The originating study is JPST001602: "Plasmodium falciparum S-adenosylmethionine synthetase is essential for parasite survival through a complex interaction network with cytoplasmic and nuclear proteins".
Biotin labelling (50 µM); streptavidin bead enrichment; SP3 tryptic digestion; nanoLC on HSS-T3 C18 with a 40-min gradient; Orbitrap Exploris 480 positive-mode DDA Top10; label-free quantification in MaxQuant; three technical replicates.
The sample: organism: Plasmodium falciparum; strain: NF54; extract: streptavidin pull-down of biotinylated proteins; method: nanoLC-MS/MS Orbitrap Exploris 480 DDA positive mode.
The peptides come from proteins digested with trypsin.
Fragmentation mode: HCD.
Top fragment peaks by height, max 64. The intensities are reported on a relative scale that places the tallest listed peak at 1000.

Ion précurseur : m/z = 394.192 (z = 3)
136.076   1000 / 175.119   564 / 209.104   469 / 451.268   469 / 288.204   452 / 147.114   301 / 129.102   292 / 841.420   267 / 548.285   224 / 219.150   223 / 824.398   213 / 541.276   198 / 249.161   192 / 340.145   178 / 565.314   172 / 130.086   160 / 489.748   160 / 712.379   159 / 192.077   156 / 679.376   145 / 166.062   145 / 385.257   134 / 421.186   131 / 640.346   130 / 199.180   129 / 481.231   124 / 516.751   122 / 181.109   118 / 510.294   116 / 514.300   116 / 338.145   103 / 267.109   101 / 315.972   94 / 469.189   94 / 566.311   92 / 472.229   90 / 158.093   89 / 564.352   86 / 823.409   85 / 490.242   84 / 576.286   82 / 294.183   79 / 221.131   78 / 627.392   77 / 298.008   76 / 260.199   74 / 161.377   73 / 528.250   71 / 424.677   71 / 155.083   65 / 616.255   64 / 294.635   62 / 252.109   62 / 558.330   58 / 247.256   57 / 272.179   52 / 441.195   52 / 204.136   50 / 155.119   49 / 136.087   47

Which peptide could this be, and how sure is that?
MAHEFNYIR, 0.99

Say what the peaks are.
136.076  imm Y
158.093  y1-17
175.119  y1
181.109  internal AH-28
209.104  internal AH
267.109  internal HE
288.204  y2
338.145  internal AHE
340.145  b3
441.195  a4
451.268  y3
469.189  b4
481.231  y7-17^2
489.748  y7^2
516.751  y8-17^2
548.285  y4-17
565.314  y4
616.255  b5
712.379  y5
823.409  y6-18
824.398  y6-17
841.420  y6

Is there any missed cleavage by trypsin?
None.

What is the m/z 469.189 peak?
What appears at m/z 469.189 is b4, namely the first 4 residues (MAHE), charge 1+.